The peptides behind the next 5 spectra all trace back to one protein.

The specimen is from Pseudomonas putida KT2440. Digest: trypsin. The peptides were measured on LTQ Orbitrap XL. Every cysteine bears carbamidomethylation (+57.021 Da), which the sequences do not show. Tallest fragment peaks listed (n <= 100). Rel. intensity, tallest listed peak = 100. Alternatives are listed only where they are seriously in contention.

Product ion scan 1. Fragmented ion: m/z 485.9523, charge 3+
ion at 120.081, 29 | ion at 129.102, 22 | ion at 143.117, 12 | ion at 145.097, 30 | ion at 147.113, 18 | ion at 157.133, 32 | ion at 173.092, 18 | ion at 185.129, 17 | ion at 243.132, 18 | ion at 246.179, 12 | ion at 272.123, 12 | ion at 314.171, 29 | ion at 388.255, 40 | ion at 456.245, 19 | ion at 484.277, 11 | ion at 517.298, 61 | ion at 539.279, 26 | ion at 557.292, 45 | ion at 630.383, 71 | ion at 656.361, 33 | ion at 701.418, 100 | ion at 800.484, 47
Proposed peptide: TAIEAAVVALEAAVK (confident)
Fragment annotation:
y1-H2O	129.10
a2	145.10
y1	147.11
int. AI-CO	157.13
b2	173.09
int. AI	185.13
int. IE	243.13
y2	246.18
int. EAA	272.12
int. AIE	314.17
y4	388.26
y5	517.30
b6-H2O	539.28
b6	557.29
y6	630.38
b7	656.36
y7	701.42
y8	800.48

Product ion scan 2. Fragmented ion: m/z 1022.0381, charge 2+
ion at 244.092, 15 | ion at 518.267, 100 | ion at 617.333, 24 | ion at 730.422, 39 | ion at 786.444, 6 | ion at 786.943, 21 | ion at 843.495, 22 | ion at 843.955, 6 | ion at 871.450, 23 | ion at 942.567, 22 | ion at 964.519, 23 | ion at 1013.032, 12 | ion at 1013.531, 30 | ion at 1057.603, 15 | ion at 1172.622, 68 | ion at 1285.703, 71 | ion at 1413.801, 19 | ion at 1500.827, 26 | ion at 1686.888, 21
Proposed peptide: DAGIDASKIDDVILVGGQTR (confident)
Fragment annotation:
b3	244.09
y5	518.27
y6	617.33
y7	730.42
y15(2+)	786.44
y8	843.50
y16(2+)	843.96
b9	871.45
y9	942.57
y19(2+)	964.52
precursor-H2O(2+)	1013.03
precursor-NH3(2+)	1013.53
y10	1057.60
y11	1172.62
y12	1285.70
y13	1413.80
y14	1500.83
y16	1686.89

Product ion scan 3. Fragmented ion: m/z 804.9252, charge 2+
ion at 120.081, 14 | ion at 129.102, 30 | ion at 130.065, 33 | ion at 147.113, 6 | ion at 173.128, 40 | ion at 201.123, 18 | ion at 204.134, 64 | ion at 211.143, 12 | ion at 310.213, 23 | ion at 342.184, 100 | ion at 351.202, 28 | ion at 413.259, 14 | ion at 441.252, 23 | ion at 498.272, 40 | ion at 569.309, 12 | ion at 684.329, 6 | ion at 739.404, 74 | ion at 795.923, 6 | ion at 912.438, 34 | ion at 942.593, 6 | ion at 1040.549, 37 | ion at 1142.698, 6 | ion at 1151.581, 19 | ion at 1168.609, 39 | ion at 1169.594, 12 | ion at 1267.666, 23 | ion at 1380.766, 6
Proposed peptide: MPLVQKEVADFFGK (confident)
Fragment annotation:
imm F	120.08
y1-H2O	129.10
y1	147.11
y2	204.13
int. PL	211.14
int. PLV	310.21
b3	342.18
y3	351.20
a4	413.26
b4	441.25
y4	498.27
b5	569.31
y6	684.33
y13(2+)	739.40
precursor-H2O(2+)	795.92
y8	912.44
y9	1040.55
y10-NH3	1151.58
y10	1168.61
y11	1267.67
y12	1380.77

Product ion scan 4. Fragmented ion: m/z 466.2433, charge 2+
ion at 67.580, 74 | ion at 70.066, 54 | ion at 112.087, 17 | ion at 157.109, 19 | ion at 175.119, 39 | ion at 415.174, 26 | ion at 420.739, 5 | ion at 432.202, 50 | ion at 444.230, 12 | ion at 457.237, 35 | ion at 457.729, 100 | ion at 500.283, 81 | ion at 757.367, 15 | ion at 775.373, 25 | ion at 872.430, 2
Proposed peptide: RTIEPCR (probable)
Fragment annotation:
imm P	70.07
imm R-NH3	112.09
y1-H2O	157.11
y1	175.12
y3-NH3	415.17
y3	432.20
precursor-H2O(2+)	457.24
precursor-NH3(2+)	457.73
b4	500.28
b6	757.37
y6	775.37

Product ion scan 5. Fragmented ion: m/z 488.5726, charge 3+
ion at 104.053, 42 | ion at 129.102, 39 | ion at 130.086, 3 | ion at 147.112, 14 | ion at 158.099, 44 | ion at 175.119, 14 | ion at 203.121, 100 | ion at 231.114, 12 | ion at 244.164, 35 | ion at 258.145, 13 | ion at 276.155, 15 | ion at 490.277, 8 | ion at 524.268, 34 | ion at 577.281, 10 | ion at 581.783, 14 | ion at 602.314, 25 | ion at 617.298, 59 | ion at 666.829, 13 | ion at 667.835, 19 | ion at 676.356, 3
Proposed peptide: MVADAGDKVTAEEK (confident)
Fragment annotation:
imm M	104.05
y1-H2O	129.10
y1-NH3	130.09
y1	147.11
a2	203.12
b2	231.11
y2-H2O	258.15
y2	276.16
y10(2+)	524.27
y5	577.28
y11(2+)	581.78
y12(2+)	617.30
y13(2+)	666.83
y6	676.36

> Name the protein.
Chaperone protein DnaK (dnaK, Q88DU2).

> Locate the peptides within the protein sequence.
RTIEPCR (315-321), DAGIDASKIDDVILVGGQTR (326-345), MPLVQKEVADFFGK (346-359), MVADAGDKVTAEEK (549-562), TAIEAAVVALEAAVK (563-577).

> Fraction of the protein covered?
That is 70 of 641 residues, so 11%.